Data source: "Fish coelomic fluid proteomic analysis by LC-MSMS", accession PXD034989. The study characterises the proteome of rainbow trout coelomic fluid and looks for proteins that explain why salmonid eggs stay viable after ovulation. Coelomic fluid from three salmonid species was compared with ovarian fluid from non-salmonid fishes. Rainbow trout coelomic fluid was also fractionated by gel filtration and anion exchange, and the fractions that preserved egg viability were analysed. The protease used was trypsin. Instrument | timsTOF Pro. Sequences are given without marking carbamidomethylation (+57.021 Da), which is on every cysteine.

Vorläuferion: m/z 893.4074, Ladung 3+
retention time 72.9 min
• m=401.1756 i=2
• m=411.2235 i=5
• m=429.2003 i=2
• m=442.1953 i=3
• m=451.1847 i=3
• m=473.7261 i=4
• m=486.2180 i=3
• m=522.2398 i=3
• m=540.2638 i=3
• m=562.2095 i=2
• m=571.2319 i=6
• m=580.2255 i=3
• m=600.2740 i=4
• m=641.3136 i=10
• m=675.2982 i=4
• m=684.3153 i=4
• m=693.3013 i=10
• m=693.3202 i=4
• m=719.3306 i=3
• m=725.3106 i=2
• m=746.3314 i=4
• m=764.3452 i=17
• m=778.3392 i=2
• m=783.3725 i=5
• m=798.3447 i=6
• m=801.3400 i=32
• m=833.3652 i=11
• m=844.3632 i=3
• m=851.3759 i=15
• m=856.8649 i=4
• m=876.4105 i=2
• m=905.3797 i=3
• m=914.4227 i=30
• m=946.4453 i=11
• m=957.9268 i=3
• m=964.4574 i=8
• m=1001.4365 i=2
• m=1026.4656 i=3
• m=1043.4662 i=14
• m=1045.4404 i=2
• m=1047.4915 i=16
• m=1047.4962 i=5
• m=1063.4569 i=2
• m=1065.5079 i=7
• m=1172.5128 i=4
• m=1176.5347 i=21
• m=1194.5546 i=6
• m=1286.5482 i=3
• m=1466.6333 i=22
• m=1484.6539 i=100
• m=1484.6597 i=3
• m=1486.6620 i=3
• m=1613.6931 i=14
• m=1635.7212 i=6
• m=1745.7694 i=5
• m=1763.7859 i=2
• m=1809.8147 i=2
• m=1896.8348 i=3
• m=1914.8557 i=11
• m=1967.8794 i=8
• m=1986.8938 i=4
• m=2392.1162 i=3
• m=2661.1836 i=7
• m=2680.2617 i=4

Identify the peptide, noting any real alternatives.
YTADELASLTEPTNEEICTEYTK
How sure: firm, 99%
Other possibilities: none

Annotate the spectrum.
401.1756 (y(6)++); 411.2235 (y(3)+); 429.2003 (ADEL internal); 442.1953 (EPTN internal); 451.1847 (b(4)+); 486.2180 (NEEI internal); 522.2398 (y(8)++); 540.2638 (y(4)+); 562.2095 (b(5)-H2O+); 571.2319 (PTNEE internal); 580.2255 (b(5)+); 641.3136 (y(5)+); 675.2982 (b(6)-H2O+); 684.3153 (PTNEEI internal); 693.3013 (b(6)+); 746.3314 (b(7)-H2O+); 764.3452 (b(7)+); 798.3447 (y(13)-H2O++); 801.3400 (y(6)+); 833.3652 (b(8)-H2O+); 851.3759 (b(8)+); 914.4227 (y(7)+); 946.4453 (b(9)-H2O+); 957.9268 (y(16)++); 964.4574 (b(9)+); 1043.4662 (y(8)+); 1047.4962 (b(10)-H2O+); 1065.5079 (b(10)+); 1172.5128 (y(9)+); 1176.5347 (b(11)-H2O+); 1194.5546 (b(11)+); 1286.5482 (y(10)+); 1466.6333 (y(12)-H2O+); 1484.6597 (y(12)+); 1613.6931 (y(13)+); 1635.7212 (b(15)+); 1809.8147 (y(15)-H2O+); 1896.8348 (y(16)-H2O+); 1914.8557 (y(16)+); 1967.8794 (y(17)-H2O+)